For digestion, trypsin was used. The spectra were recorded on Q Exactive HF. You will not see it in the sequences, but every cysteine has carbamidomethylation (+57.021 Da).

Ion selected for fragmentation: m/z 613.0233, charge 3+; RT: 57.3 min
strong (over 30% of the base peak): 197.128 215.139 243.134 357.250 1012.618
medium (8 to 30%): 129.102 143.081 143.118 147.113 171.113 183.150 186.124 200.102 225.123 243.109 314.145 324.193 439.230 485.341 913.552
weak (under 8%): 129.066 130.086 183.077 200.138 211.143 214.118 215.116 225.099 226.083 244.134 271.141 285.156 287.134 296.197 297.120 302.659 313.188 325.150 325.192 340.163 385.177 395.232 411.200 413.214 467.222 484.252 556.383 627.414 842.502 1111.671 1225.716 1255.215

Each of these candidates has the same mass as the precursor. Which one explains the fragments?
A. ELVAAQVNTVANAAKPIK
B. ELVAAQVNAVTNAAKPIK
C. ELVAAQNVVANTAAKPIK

Answer: C

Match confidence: 0.99
Peaks accounted for:
129.102 → y1-H2O
130.086 → y1-NH3
143.081 → int. AA
143.118 → int. VA-CO
147.113 → y1
171.113 → int. VA
183.150 → int. PI-CO
186.124 → int. NV-CO
200.102 → int. AQ
200.138 → int. AK
211.143 → int. PI
214.118 → int. NV
215.139 → a2
225.123 → b2-H2O
243.109 → int. QN
243.134 → b2
271.141 → int. AAQ
285.156 → int. VAN
287.134 → int. ANT
313.188 → int. NVV
314.145 → int. AQN
324.193 → b3-H2O
357.250 → y3
395.232 → b4-H2O
413.214 → int. AQNV
485.341 → y4
556.383 → y5
627.414 → y6
842.502 → y8
913.552 → y9
1012.618 → y10
1111.671 → y11
1225.716 → y12